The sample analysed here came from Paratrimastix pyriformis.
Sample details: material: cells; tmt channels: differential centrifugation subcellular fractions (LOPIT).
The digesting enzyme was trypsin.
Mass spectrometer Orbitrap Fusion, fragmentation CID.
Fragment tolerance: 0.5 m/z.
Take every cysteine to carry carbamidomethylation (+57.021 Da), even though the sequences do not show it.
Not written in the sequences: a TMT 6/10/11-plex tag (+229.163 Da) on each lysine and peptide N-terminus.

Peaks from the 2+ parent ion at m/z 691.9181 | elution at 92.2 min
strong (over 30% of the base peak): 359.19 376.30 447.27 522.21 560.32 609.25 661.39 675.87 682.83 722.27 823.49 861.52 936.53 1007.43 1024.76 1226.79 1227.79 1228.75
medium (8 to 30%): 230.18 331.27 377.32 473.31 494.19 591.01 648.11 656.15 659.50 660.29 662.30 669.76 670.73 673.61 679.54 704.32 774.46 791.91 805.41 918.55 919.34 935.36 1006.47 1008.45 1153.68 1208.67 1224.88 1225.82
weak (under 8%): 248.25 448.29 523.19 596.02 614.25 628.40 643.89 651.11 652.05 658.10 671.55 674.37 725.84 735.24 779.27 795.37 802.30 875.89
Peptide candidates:
1. EYSITIAK | confident, 99%
Mods: only the fixed ones
Intensity explained: 60%
Cleavages seen: 7 of 7
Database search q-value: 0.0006
Source protein: Importin subunit beta-2 (PAPYR_4614, A0ABQ8UJC2)
Protein positions: 190-197
Taxon: Paratrimastix pyriformis
Observed mass: 1381.822 Da
Stretches of unproven order: none
Assigned peaks:
331.27 a_1 or y_4++
359.19 b_1
376.30 y_1
377.32 y_1 13C
447.27 y_2
448.29 y_2 13C
494.19 a_2
522.21 b_2
523.19 b_2 13C
560.32 y_3
609.25 b_3
661.39 y_4
662.30 y_4 13C
682.83 precursor-H2O++
704.32 b_4-H2O
722.27 b_4
774.46 y_5
795.37 a_5
805.41 b_5-H2O
823.49 b_5
861.52 y_6
918.55 b_6-H2O
936.53 b_6
1007.43 b_7
1008.45 b_7 13C
1024.76 y_7